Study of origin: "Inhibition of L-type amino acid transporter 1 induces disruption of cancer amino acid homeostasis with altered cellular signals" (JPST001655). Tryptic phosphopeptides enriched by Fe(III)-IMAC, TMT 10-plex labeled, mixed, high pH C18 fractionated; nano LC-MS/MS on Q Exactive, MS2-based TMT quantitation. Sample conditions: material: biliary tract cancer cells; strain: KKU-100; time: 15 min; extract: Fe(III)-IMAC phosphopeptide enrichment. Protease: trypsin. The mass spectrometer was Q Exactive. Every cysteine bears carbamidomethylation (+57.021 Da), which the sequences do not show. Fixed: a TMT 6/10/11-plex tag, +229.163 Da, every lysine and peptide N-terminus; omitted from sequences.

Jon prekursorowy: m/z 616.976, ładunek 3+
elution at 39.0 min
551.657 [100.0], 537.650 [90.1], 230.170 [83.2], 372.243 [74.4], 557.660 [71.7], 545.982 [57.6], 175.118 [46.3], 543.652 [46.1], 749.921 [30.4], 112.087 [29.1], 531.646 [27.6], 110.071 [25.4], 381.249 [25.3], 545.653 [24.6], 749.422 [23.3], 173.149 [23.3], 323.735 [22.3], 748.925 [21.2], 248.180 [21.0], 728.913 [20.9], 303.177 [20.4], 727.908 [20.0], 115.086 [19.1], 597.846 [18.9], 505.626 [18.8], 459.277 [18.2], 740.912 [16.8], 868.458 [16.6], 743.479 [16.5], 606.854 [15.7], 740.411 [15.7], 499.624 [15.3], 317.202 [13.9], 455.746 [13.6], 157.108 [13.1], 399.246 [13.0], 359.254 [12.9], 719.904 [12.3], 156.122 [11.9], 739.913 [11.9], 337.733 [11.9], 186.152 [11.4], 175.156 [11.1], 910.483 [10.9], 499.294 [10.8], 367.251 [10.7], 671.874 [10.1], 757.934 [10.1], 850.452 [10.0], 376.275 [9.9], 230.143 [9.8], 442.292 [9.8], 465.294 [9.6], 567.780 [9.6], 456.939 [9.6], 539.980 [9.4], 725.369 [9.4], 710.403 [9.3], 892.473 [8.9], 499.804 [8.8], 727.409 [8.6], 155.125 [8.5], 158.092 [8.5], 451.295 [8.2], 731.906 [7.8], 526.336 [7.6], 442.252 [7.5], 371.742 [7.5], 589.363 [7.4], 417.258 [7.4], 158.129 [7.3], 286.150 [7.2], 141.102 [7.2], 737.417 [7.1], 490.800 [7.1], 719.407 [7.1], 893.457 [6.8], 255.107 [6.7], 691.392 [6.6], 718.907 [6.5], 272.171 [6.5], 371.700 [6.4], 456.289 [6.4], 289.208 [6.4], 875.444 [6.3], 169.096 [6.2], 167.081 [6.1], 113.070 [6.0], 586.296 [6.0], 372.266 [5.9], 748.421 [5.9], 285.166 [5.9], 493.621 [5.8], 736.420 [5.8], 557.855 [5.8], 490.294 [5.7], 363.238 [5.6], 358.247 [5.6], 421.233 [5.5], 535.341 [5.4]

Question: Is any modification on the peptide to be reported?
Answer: Yes. Reportable: phosphorylation on S3 and phosphorylation on S6.

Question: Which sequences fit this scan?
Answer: SKS(ph)PAS(ph)VDRQR
Certainty: 99%

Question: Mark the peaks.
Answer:
m/z 230.17: intact tag
m/z 372.24: b3-H3PO4++
m/z 175.12: y1
m/z 112.09: R-NH3 immonium
m/z 303.18: y2
m/z 459.28: y3
m/z 743.48: b3-H3PO4
m/z 317.20: b1
m/z 455.75: y8-H3PO4++
m/z 157.11: y1-H2O
m/z 337.73: b2++
m/z 910.48: y8-H3PO4
m/z 230.14: y3++
m/z 158.09: y1-NH3
m/z 442.25: y3-NH3
m/z 286.15: y2-NH3
m/z 371.70: y6-H3PO4++
m/z 456.29: b5-H3PO4++
m/z 289.21: a1
m/z 285.17: y2-H2O
m/z 421.23: b3++

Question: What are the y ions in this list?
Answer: y1, y2 and y3.

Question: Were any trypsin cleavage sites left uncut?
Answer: Missed sites: 2, after K2 and R9.

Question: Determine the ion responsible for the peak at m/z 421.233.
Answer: The peak at m/z 421.233 belongs to b3++, i.e. the first 3 residues (SKS), charge 2+.

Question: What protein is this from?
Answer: Serine/arginine-rich splicing factor 5 (SRSF5, Q13243), residues 248 to 258.